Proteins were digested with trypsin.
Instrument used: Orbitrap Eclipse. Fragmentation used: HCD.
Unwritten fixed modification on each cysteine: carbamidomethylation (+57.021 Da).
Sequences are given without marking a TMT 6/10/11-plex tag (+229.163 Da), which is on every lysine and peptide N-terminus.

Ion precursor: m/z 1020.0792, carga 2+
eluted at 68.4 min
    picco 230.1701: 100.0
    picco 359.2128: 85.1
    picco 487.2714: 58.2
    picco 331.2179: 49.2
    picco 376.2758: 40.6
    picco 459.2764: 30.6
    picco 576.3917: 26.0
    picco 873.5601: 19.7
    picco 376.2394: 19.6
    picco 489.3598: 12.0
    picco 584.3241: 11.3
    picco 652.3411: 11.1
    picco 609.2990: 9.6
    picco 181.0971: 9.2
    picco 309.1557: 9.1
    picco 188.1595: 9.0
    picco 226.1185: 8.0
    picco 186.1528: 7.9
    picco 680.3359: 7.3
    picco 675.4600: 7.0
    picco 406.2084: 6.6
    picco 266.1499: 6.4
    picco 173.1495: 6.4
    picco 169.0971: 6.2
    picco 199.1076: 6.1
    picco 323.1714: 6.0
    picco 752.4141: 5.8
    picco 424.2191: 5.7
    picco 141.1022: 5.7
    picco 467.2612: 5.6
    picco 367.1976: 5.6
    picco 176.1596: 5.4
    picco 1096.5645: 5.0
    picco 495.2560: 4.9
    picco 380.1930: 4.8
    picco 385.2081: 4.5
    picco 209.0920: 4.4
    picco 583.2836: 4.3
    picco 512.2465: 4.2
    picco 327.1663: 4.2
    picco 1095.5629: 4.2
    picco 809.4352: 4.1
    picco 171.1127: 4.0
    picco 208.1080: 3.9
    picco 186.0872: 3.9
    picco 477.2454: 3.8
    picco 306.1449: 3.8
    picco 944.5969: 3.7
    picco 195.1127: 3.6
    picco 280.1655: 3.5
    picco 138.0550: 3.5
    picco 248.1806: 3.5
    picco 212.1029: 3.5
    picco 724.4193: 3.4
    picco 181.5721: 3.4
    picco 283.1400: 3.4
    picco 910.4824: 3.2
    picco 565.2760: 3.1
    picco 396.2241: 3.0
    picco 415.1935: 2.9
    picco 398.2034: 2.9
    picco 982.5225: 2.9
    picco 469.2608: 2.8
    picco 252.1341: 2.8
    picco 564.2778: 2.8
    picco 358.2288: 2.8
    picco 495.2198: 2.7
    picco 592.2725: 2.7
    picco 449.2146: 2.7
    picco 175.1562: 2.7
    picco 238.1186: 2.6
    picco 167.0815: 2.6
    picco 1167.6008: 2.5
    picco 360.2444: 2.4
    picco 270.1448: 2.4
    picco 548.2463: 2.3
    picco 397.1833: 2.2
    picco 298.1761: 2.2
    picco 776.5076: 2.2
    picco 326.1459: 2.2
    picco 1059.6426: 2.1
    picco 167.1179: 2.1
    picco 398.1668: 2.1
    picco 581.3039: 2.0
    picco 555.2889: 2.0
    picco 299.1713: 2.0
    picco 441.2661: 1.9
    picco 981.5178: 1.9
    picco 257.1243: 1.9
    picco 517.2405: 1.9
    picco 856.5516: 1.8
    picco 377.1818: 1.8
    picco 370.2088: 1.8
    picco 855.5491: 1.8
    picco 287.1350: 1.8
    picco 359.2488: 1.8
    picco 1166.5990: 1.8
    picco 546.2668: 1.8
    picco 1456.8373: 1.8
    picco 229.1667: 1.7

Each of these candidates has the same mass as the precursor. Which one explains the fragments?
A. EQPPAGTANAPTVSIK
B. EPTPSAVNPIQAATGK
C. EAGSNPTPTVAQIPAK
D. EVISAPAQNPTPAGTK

Answer: A
Matched b and y ions: 16 for A, 2 for B, 4 for C and 2 for D.

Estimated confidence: 99%
Peak labels:
- y(1), 376.2758
- y(2), 489.3598
- y(3), 576.3917
- y(4), 675.4600
- y(5), 776.5076
- y(6), 873.5601
- y(7), 944.5969
- b(1), 359.2128
- b(2), 487.2714
- b(3), 584.3241
- b(5), 752.4141
- b(6), 809.4352
- b(7), 910.4824
- b(8), 981.5178
- b(9), 1095.5629
- b(10), 1166.5990
- y(1)-NH3, 359.2488
- y(6)-H2O, 855.5491
- b(2)-H2O, 469.2608
- a(1), 331.2179
- a(2), 459.2764
- a(5), 724.4193
- int. PA-CO, 141.1022
- int. PP-CO, 167.1179
- int. PA, 169.0971
- int. PT-CO, 171.1127
- int. PT-H2O, 181.0971
- int. AN, 186.0872
- int. PP, 195.1127
- int. PT, 199.1076
- int. QP, 226.1185
- int. APT-H2O, 252.1341
- int. ANA, 257.1243
- int. PPA, 266.1499
- int. APT, 270.1448
- int. PTV-H2O, 280.1655
- int. NAP, 283.1400
- int. TAN, 287.1350
- int. PTV, 298.1761
- int. QPP, 323.1714
- int. PAGT, 327.1663
- int. PTVS, 385.2081
- int. PAGTA, 398.2034
- int. PPAGT, 424.2191
- int. PPAGTA, 495.2560
- int. PAGTAN, 512.2465
- whole tag, 230.1701
- y(6)-H2O iso1, 856.5516
- b(9) iso1, 1096.5645
- b(10) iso1, 1167.6008